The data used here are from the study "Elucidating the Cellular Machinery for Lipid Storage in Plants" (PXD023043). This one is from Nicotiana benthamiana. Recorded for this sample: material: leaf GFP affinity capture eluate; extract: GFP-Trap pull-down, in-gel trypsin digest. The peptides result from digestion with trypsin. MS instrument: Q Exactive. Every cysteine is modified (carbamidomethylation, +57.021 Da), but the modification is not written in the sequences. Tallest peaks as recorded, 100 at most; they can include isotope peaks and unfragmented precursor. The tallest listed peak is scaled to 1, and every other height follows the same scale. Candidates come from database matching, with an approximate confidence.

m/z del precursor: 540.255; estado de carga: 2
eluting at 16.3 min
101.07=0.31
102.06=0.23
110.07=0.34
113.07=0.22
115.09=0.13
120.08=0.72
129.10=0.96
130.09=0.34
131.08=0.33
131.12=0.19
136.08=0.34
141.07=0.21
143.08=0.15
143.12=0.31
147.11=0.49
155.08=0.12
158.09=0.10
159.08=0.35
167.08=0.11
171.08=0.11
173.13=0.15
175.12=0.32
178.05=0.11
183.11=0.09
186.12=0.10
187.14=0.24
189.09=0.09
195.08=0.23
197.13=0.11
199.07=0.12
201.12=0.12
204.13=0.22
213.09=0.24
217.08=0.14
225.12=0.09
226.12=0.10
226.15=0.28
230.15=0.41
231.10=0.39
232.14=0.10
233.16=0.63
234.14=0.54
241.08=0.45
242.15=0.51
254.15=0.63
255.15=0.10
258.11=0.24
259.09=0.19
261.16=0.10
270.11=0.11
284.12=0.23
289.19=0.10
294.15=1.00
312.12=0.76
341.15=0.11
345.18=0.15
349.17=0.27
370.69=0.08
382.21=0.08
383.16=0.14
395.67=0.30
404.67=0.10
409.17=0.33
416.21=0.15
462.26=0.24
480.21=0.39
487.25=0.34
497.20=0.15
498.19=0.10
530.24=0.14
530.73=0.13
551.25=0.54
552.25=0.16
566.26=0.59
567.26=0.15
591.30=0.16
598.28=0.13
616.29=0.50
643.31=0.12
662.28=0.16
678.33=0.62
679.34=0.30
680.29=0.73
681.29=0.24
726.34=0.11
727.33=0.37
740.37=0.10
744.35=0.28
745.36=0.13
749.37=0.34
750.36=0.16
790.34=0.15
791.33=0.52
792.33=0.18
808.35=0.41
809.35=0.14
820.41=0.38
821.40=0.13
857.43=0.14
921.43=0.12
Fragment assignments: 147.11 = y1 | 294.15 = y2 | 409.17 = y3 | 480.21 = y4 | 551.25 = y5 | 680.29 = y6 | 808.35 = y7 | 404.67 = y7++ | 921.43 = y8 | 159.08 = b2 | 129.10 = y1-H2O | 130.09 = y1-NH3 | 230.15 = y2-CH4SO | 345.18 = y3-CH4SO | 416.21 = y4-CH4SO | 487.25 = y5-CH4SO | 616.29 = y6-CH4SO | 662.28 = y6-H2O | 744.35 = y7-CH4SO | 790.34 = y7-H2O | 791.33 = y7-NH3 | 395.67 = y7-H2O++ | 857.43 = y8-CH4SO | 141.07 = b2-H2O | 254.15 = b3-H2O | 382.21 = b4-H2O | 131.08 = a2 | 258.11 = int. AAD | 101.07 = Q immonium | 102.06 = E immonium | 255.15 = b3-H2O isotope | 552.25 = y5 isotope | 681.29 = y6 isotope | 745.36 = y7-CH4SO isotope | 792.33 = y7-NH3 isotope | 809.35 = y7 isotope
Peptide candidates: {"GTIQEAADM[Oxidation]K": 0.99}
Elemental formula: C43H74N12O18S; Calculated mass: 1078.4965 Da; Intensity explained: 45%; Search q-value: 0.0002; Measured neutral mass: 1078.495 Da